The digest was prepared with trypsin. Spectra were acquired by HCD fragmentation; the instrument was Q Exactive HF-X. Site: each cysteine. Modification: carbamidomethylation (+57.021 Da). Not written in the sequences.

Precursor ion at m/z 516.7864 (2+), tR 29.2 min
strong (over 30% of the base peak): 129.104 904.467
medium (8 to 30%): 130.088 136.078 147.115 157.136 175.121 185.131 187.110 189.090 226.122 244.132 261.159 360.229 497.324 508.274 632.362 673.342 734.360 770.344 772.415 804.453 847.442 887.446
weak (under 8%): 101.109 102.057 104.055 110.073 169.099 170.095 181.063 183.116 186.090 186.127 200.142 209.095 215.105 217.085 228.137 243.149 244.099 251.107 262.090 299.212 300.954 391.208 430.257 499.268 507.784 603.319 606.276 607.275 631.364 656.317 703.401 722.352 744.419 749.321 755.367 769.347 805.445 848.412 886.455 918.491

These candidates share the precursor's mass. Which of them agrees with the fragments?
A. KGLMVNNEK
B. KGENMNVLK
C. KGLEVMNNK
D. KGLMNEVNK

Choice D, KGLMNEVNK.

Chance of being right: 99%
Fragment annotation: 147.115: y1, 261.159: y2, 360.229: y3, 603.319: y5, 734.360: y6, 847.442: y7, 904.467: y8, 186.127: b2, 299.212: b3, 430.257: b4, 673.342: b6, 772.415: b7, 886.455: b8, 129.104: y1-H2O, 130.088: y1-NH3, 243.149: y2-H2O, 244.132: y2-NH3, 887.446: y8-NH3, 169.099: b2-NH3, 656.317: b6-NH3, 101.109: a1, 744.419: a7, 507.784: precursor-H2O^2+, 508.274: precursor-NH3^2+, 102.057: E immonium, 104.055: M immonium